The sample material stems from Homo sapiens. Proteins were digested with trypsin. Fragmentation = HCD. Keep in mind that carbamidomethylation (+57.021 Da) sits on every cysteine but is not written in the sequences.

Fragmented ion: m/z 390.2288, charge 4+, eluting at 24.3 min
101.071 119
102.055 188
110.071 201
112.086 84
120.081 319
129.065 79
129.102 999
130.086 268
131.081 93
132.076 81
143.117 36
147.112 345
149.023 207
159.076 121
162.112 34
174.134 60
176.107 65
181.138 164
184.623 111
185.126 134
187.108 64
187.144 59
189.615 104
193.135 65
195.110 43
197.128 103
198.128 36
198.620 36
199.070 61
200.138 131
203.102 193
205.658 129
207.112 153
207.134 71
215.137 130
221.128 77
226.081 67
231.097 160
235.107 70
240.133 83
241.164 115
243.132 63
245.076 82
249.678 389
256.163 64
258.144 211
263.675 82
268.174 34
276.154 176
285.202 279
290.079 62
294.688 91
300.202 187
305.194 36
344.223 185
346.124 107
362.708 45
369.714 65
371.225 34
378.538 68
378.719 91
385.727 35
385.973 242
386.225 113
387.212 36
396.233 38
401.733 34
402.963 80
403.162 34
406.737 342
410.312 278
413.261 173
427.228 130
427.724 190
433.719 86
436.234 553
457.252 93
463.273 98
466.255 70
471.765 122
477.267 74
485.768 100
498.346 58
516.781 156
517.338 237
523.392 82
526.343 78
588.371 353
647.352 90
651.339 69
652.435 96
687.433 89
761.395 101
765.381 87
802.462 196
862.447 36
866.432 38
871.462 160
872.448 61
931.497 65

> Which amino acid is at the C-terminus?
The residue is lysine (K).

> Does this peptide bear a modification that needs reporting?
None to report.

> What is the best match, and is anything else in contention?
1. RKQLTEDVAKLEK, 99%

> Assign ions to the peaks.
129.102	y1-H2O
436.234	b7++
588.371	y5
147.112	y1
285.202	b2
130.086	y1-NH3
385.973	p-NH3++++
517.338	y4
258.144	y2-H2O
802.462	y7
427.724	b7-NH3++
102.055	imm(E)
344.223	y6++
276.154	y2
413.261	b3
871.462	b7
516.781	y9++
427.228	b7-H2O++
101.071	imm(Q)
386.225	p-NH3++++ iso1
346.124	int TED
485.768	b8++
457.252	y8-H2O++
378.719	b6++
294.688	y5++
687.433	y6
112.086	imm(R-NH3)
263.675	b4++
526.343	b4
207.134	b3++
466.255	y8++
931.497	y8
369.714	b6-H2O++
498.346	a4
396.233	b3-NH3
198.620	b3-NH3++
305.194	b5-H2O++
198.128	b3-H2O++
385.727	p-H2O++++
268.174	b2-NH3
401.733	y7++
371.225	y3-H2O

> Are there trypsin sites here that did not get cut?
Uncut after R1, K2 and K10; total 3.